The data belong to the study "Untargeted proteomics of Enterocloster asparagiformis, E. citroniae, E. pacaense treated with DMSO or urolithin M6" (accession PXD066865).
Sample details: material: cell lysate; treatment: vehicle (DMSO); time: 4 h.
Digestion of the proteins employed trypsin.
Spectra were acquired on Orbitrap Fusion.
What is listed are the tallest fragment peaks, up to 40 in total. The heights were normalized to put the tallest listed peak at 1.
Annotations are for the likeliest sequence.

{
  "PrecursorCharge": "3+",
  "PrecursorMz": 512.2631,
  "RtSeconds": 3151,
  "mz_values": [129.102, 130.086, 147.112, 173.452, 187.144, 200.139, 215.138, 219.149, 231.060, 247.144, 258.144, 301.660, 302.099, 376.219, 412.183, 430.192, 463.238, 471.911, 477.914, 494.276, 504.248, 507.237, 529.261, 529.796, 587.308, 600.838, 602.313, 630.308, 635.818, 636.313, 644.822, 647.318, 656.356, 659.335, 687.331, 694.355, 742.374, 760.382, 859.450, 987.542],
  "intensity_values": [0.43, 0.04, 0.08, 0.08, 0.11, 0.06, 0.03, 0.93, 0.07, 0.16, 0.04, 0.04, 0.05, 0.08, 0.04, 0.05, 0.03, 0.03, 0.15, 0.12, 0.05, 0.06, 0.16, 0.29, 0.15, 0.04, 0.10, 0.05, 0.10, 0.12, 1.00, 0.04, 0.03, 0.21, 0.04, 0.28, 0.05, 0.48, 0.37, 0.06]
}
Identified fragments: y1-H2O at 129.102, y1-NH3 at 130.086, y1 at 147.112, AK internal at 200.139, a2 at 219.149, DD internal at 231.060, b2 at 247.144, y2-NH3 at 258.144, y5^2 at 301.660, DDA internal at 302.099, y3 at 376.219, DDAK internal at 430.192, y13^3 at 463.238, y9^2 at 494.276, y10^2 at 529.796, y11^2 at 587.308, y5 at 602.313, y12-H2O^2 at 635.818, y12-NH3^2 at 636.313, y12^2 at 644.822, y6 at 659.335, y13^2 at 694.355, y7-H2O at 742.374, y7 at 760.382, y8 at 859.450, y9 at 987.542
Peptide candidates:
#1 FVDDAKVTGPETQK - near certain, 99%
Calculated monoisotopic mass: 1533.7675 Da | Share of listed intensity explained: 86% | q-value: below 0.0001